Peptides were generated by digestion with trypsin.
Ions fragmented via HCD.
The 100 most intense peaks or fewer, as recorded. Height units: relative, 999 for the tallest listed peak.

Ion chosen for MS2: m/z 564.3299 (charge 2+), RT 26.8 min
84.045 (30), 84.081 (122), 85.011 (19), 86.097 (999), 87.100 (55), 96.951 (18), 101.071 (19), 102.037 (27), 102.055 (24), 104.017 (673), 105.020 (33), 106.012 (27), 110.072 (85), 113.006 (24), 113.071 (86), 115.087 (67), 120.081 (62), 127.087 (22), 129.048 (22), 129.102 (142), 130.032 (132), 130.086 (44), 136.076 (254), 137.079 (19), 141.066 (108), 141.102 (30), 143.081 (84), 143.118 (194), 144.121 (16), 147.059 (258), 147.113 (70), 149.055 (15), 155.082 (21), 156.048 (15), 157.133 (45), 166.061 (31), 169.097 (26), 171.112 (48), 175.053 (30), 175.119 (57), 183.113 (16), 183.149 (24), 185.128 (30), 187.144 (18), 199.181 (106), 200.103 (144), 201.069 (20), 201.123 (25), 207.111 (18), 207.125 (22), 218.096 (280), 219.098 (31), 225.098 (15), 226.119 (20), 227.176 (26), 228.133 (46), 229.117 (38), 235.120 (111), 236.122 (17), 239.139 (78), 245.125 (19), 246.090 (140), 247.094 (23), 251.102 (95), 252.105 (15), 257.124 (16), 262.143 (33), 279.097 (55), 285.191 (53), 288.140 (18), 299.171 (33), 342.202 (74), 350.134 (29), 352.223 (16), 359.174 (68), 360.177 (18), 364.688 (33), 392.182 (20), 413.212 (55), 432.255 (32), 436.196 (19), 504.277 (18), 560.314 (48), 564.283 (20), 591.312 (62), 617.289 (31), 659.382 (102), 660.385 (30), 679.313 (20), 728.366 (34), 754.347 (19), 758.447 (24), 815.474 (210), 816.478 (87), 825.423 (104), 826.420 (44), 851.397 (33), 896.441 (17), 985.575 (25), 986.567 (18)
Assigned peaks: y1 +R 175.12, y4 +AVS 432.26, y5 +Q 560.31, y6 +V 659.38, y7 +V 758.45, y8 +G 815.47, y10 +GI 985.58, b2 +AA 143.08, b3 +G 200.10, y2-NH3 245.13, a2 115.09, internal-GIG 228.13, internal-VQA 299.17, imm Q-NH3 84.05, imm L/I 86.10, imm Q 101.07, imm L/I isotope 87.10, y6 isotope 660.39, y8 isotope 816.48
What it could be:
  AAGIGVVQAVSR, firm, 99%
Mods: none
Calculated mass: 1126.6459 Da
Intensity explained: 30%
Backbone bonds with an ion: 8 of 11
Residues the ladder does not order: A9-S11